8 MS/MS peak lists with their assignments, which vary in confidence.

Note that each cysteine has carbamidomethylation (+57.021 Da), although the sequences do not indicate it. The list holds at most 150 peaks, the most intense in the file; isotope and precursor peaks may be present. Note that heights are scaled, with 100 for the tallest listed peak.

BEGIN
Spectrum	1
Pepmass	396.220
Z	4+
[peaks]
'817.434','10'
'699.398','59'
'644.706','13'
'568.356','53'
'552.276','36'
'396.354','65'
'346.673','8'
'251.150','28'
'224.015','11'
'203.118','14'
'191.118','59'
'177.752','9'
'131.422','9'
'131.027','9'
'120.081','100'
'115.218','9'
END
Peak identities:
mz,ion
120.081,imm F
251.150,b2
552.276,b5
568.356,y5
699.398,y6
What it could be:
1. LHTEALAFMARPPK (prob. 0.90)
Molecular formula: C72H116N20O18S
Backbone bonds with an ion: 4 of 13
Measured neutral mass: 1580.851 Da
Residues the ladder does not order: L1-H2, T3-A5, L6-F8, A10-K14

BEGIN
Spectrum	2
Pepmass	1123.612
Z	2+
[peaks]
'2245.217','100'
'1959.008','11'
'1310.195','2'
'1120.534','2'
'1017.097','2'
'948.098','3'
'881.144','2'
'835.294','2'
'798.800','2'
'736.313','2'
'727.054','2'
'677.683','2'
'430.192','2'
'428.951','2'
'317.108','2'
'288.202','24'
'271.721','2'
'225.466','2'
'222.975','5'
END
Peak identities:
mz,ion
288.202,y2
317.108,b3
430.192,b4
1959.008,b18
What it could be:
1. SDNLIVALVVVESQYGRDLR (prob. 0.60)
Measured neutral mass: 2245.209 Da

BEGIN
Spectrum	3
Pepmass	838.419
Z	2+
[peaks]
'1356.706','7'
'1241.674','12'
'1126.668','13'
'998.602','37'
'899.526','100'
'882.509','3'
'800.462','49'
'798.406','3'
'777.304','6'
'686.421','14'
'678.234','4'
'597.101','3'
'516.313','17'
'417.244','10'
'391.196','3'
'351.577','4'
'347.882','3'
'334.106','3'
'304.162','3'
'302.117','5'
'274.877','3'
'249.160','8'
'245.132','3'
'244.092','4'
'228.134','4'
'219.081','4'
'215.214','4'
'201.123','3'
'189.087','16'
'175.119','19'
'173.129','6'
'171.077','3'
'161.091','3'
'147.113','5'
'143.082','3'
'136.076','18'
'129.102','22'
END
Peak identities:
mz,ion
161.091,a2
171.077,b2-H2O
175.119,y1
189.087,b2
219.081,int SM
228.134,int QV
244.092,int DQ
302.117,b3-H2O
304.162,y2
334.106,int SMD
417.244,y3
516.313,y4
678.234,b6
686.421,y6
777.304,b7
800.462,y7
882.509,y8-NH3
899.526,y8
998.602,y9
1126.668,y10
1241.674,y11
1356.706,y12
What it could be:
1. TSMDDQVVNGIVLER (prob. 0.99)
Molecular formula: C69H118N20O26S
Backbone bonds with an ion: 12 of 14
Measured neutral mass: 1674.823 Da
Residues the ladder does not order: T1-S2, G10-I11

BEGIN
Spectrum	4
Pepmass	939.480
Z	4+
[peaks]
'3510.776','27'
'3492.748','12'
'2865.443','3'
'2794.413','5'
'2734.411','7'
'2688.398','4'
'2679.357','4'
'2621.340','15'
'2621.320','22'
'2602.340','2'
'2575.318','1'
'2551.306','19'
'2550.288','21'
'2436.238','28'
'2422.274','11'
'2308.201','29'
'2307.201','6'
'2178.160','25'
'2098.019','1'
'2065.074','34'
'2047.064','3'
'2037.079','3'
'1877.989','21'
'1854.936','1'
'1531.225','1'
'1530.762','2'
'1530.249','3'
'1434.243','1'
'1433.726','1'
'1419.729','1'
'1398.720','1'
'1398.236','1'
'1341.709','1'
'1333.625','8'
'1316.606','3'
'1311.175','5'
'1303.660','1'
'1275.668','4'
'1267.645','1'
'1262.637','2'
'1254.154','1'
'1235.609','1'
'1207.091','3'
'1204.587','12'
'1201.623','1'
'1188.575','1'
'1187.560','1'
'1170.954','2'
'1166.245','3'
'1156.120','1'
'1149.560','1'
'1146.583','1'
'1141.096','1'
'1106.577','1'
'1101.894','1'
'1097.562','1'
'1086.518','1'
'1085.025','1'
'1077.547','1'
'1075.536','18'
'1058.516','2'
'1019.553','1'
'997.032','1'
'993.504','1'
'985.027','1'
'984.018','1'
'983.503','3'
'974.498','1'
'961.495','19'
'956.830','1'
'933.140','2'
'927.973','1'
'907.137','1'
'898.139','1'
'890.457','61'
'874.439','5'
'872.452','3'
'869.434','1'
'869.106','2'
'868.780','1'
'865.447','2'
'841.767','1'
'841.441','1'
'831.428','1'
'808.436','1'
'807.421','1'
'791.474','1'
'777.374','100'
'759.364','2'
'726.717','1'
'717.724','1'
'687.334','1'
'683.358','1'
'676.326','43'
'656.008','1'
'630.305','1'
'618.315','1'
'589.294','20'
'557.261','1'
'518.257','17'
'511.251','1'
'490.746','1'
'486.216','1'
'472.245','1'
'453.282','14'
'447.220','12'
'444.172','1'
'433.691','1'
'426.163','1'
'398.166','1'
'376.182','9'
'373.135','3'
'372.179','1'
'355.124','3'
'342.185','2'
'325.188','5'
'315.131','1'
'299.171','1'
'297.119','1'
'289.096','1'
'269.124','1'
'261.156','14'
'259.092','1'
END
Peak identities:
mz,ion
259.092,int EE
261.156,y3
297.119,int ENA-H2O
299.171,int QLG
315.131,int ENA
325.188,int PIN
342.185,b3
355.124,int EEN-H2O
372.179,int IEE
373.135,int EEN
376.182,y4
444.172,int EENA
447.220,y5
453.282,int PINK
472.245,y11-H2O++
486.216,int IEEN
518.257,y6
589.294,y7
676.326,y8
759.364,y9-H2O
777.374,y9
872.452,y10-H2O
890.457,y10
961.495,y11
1058.516,y12-NH3
1075.536,y12
1146.583,b20-NH3++
1187.560,y13-NH3
1204.587,y13
1316.606,y14-NH3
1333.625,y14
2422.274,b21
2794.413,b24
2865.443,b25
3492.748,y33-H2O
3510.776,y33
What it could be:
1. MIPINKPQLGEEEKREVMSVIEENALTSAAADGGK (prob. 0.90)
Molecular formula: C159H268N44O56S2
Backbone bonds with an ion: 14 of 34
Measured neutral mass: 3753.891 Da
Residues the ladder does not order: M1-I2, I4-I21, G33-K35

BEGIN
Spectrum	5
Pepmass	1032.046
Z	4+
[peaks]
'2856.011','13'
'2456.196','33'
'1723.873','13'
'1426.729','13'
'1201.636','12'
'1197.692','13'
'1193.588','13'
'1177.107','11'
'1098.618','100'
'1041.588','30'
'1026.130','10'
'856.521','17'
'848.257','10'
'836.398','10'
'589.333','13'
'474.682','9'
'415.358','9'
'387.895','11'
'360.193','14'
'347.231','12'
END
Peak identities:
mz,ion
347.231,y3
360.193,int PYV
856.521,y8
1041.588,y11
1098.618,y12
1197.692,y13
2456.196,b22
What it could be:
1. VVDEAERSVHDAIMAVKDVVEYPYVLVGGGAPEALVSLK (prob. 0.60)
Measured neutral mass: 4124.155 Da

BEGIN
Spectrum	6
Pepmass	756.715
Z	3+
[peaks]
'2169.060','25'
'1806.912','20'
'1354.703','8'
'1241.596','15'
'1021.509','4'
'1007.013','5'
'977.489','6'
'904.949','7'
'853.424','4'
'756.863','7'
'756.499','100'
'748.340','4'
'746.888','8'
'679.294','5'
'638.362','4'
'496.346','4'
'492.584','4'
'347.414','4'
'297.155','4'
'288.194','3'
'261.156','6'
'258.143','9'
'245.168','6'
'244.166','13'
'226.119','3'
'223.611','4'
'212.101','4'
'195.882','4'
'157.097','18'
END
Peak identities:
mz,ion
157.097,b2
258.143,b3
297.155,b4-H2O
853.424,y13++
977.489,y15++
1241.596,y9
1354.703,y10
1806.912,y14
2169.060,y18
What it could be:
1. VGTGFTDVHLEQFYRELEK (prob. 0.90)
Molecular formula: C103H154N26O32
Backbone bonds with an ion: 8 of 18
Measured neutral mass: 2267.123 Da
Residues the ladder does not order: D7-H9, E11-K19

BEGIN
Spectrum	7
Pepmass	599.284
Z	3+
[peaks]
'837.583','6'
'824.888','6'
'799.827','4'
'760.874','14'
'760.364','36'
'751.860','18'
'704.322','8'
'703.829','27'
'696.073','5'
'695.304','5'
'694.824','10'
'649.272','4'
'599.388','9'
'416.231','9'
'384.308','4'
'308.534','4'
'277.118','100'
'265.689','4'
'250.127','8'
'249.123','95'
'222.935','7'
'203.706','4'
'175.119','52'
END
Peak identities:
mz,ion
175.119,y1
249.123,a2
250.127,a2 M+1
277.118,b2
416.231,y6++
694.824,y11-H2O++
695.304,y11-NH3++
703.829,y11++
751.860,y12-NH3++
760.364,y12++
824.888,y13++
What it could be:
1. FELAEMEDTRENRR (prob. 0.90)
Molecular formula: C73H118N24O27S
Backbone bonds with an ion: 5 of 13
Measured neutral mass: 1794.830 Da
Residues the ladder does not order: A4-D8, T9-R13

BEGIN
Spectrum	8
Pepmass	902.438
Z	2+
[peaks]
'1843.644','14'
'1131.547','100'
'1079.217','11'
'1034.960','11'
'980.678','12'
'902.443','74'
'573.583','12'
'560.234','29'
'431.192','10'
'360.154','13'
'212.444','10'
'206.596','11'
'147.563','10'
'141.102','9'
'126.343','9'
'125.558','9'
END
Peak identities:
mz,ion
141.102,a2
360.154,int PDF
431.192,b4
560.234,b5
902.443,prec++
1131.547,y9
What it could be:
1. APDFELPDQDMKNRK (prob. 0.60)
Measured neutral mass: 1802.861 Da

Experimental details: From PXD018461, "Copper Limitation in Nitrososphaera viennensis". The sample material stems from Nitrososphaera viennensis EN76. Protease used: trypsin. MS instrument: Q Exactive Plus. Where isotope peaks gave a fragment's charge, it was converted to its singly charged m/z.